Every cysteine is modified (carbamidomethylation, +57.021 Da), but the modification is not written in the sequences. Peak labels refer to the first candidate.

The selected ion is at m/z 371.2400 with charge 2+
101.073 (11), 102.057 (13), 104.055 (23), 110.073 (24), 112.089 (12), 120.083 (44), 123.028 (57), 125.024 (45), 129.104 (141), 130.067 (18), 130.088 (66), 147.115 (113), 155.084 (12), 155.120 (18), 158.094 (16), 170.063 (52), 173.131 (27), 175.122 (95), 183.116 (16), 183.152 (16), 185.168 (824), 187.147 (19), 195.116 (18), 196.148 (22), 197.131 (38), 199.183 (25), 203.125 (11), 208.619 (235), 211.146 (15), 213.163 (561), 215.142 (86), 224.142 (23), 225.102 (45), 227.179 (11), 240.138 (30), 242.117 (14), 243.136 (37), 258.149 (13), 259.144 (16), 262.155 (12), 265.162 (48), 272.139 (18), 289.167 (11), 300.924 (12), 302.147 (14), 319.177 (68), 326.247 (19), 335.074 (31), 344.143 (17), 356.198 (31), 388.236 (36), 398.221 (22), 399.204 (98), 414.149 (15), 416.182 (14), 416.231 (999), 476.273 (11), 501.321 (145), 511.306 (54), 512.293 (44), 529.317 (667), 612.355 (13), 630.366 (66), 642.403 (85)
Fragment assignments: y1 +R (175.12); y2 +S (262.16); y3 +G (319.18); y4 +P (416.23); y4^2 (208.62); y5 +L (529.32); y5^2 (265.16); y6 +I (642.40); b2 +VI (213.16); b3 +L (326.25); y1-17 (158.09); y3-17 (302.15); y4-18 (398.22); y4-17 (399.20); y5-18 (511.31); y5-17 (512.29); a2 (185.17); internal PG (155.08); internal LP-28 (183.15); internal IL-28 (199.18); internal LP (211.15); internal IL (227.18); internal PGS (242.12); R-17 immonium (112.09)
Best candidate: VILPGSR
P(correct): 75%
Alternatives: other, probability 25%
Precursor neutral mass: 740.465 Da

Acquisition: The protein sample was treated with trypsin for digestion. Instrument = Q Exactive HF-X; fragmentation = HCD.